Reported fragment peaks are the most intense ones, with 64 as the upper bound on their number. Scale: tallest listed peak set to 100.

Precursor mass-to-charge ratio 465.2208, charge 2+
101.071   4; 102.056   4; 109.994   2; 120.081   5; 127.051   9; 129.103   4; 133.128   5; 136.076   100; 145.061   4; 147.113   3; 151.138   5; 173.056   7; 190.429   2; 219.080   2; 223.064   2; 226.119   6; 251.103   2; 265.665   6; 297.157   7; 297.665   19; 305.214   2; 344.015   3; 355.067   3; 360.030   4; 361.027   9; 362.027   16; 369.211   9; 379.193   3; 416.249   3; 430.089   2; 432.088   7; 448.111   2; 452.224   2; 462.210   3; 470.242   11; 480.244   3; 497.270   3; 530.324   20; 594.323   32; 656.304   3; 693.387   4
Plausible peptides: {"GDYPQAM[+15.9949]K[+4.0251]": "secure, 99%"}
Modifications: oxidation on M7 and a SILAC label on K8
Formula: C39H56[2H]4N10O14S
Matched intensity: 70%
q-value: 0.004
Organism: Homo sapiens
Order not fixed by the main ion series: G1-D2, A6-M7
Labelled peaks:
- 101.071: immonium Q
- 133.128: y1-H2O
- 136.076: immonium Y
- 145.061: a2
- 151.138: y1
- 173.056: b2
- 219.080: AM[+15.9949] internal
- 226.119: PQ internal
- 265.665: y5-CH4SO++
- 297.157: PQA internal
- 297.665: y5++
- 305.214: y3-CH4SO
- 369.211: y3
- 379.193: y6++
- 480.244: y4-NH3
- 497.270: y4
- 530.324: y5-CH4SO
- 594.323: y5
- 693.387: y6-CH4SO

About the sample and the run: The sample is from Homo sapiens. Conditions of this sample: strain: HAP1; material: cells; dose: 5 µM; time: 4 hours; extract: diGly (ubiquitin remnant) peptide enrichment. Enzymatic digestion was performed using trypsin. The peptide ions were fragmented by HCD; the mass spectrometer was Q Exactive Plus.